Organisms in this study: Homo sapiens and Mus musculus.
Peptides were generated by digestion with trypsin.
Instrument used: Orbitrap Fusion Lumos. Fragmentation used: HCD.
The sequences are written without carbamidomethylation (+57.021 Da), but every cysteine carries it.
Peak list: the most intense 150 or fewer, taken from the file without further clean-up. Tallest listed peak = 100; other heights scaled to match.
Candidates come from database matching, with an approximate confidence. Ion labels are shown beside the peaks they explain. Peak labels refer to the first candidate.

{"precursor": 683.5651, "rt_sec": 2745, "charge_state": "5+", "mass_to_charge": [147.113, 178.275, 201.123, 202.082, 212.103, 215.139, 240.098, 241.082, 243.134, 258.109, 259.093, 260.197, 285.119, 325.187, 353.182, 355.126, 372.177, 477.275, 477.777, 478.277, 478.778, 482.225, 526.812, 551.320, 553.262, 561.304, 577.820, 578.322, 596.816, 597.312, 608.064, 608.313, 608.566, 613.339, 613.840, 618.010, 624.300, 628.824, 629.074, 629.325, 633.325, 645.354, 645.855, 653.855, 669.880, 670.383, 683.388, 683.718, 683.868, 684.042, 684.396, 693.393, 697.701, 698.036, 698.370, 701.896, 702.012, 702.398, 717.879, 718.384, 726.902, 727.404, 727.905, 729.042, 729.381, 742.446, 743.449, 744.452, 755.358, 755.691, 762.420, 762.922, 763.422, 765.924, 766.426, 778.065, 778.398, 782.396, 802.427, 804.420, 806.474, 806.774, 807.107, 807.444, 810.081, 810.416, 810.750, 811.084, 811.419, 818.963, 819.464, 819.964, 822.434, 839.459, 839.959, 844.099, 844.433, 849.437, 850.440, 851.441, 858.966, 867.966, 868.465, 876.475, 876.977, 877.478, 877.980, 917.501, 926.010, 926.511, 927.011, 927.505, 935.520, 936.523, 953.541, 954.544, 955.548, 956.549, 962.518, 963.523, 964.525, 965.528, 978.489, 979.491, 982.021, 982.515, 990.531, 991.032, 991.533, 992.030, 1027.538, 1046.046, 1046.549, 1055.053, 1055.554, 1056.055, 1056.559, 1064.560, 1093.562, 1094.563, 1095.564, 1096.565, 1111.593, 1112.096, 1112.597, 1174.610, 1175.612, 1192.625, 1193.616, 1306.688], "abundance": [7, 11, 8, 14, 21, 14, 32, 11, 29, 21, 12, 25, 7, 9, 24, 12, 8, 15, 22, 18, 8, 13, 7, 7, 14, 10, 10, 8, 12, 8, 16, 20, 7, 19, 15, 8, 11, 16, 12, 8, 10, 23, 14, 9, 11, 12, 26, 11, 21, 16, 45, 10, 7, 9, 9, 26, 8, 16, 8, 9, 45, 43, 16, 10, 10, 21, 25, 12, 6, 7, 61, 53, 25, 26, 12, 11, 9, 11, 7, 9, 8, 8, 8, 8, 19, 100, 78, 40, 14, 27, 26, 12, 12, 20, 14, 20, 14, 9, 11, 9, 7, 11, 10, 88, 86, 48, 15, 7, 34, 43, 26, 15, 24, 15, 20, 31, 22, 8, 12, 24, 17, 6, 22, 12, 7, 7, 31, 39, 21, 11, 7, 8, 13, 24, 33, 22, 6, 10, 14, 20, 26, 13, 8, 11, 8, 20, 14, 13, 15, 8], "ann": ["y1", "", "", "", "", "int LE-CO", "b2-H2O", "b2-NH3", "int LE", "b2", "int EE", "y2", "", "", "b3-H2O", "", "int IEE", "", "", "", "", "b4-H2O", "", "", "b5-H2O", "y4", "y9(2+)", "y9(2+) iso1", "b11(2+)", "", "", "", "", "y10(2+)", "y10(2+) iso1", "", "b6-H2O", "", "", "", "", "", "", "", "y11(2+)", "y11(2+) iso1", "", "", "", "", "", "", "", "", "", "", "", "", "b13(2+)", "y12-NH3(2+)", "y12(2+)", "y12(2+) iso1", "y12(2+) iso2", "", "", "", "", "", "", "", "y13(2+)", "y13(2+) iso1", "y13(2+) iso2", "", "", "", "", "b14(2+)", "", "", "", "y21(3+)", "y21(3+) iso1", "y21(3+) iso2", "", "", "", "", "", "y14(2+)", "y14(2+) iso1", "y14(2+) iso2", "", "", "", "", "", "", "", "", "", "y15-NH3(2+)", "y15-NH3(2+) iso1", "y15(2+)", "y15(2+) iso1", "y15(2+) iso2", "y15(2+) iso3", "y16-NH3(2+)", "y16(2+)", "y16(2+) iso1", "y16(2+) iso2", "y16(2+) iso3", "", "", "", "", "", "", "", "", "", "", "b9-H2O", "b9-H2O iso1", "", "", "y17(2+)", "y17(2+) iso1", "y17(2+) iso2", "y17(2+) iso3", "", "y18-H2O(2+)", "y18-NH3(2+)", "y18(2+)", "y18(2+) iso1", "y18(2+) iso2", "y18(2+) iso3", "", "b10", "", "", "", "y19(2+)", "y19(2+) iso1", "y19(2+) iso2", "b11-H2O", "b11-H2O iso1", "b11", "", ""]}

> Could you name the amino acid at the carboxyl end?
The residue is lysine (K).

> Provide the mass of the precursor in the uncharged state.
3412.789 Da, from (m/z − 1.00728) × 5.

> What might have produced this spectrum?
- EQLEAAKPEPVIEEVDLANLAPRKPDWDLK	0.99
Looks chimeric with: KLESYLDLMPNPSLAQVK, 3+, precursor 682.70. Ions: y7 742.446, b7 849.437, y9 953.541, b8 962.518